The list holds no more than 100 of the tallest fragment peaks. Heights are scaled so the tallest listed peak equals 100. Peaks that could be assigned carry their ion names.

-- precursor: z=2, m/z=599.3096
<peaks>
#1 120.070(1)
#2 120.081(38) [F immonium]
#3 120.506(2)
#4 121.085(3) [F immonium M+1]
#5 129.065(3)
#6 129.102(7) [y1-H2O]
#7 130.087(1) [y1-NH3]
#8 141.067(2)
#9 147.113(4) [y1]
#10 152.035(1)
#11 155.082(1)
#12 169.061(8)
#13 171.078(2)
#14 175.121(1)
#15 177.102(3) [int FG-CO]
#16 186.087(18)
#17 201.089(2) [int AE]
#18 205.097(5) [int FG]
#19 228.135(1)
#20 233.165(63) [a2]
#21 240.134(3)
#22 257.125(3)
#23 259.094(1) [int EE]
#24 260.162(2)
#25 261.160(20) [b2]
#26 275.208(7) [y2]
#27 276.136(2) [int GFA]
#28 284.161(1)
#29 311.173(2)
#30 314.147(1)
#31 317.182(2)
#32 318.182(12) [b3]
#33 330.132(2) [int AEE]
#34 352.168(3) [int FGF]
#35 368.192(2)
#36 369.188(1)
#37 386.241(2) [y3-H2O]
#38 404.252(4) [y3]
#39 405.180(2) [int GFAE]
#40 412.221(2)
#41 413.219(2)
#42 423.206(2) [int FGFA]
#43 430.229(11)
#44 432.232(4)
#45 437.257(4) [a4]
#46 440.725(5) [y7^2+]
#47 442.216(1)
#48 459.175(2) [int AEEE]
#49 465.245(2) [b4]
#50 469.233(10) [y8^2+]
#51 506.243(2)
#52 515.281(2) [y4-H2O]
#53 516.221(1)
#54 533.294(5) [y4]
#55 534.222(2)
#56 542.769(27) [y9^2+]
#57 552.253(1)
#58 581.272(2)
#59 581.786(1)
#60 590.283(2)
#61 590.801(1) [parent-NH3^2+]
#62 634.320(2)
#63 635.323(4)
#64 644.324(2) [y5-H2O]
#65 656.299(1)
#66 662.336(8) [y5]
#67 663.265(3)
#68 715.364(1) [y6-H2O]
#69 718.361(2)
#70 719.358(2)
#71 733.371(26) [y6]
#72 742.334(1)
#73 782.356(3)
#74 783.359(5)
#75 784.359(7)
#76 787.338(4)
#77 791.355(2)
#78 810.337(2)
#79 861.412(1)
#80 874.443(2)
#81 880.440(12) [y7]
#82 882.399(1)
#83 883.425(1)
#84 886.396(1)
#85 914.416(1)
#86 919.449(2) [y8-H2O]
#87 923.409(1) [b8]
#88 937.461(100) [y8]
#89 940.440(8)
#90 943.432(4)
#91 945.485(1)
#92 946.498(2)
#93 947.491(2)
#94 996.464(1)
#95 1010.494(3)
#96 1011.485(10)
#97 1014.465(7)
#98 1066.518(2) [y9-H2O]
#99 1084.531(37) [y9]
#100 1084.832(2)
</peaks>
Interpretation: IFGFAEEEKK, very high
Modified residues: none | Calculated monoisotopic mass: 1196.6077 Da | Explained intensity: 71% | From protein: Macrophage mannose receptor 1 (Mrc1, D3ZD31) | Position in protein: 965-974 | Species: Rattus norvegicus | Neutral mass: 1196.605 Da

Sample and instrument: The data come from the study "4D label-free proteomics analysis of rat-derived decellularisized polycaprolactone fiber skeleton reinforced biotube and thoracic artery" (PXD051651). The sample under study is from Rattus norvegicus. Recorded for this sample: material: decellularized polycaprolactone fiber reinforced biotube. The sample was digested using trypsin. Instrument: Orbitrap Fusion, HCD.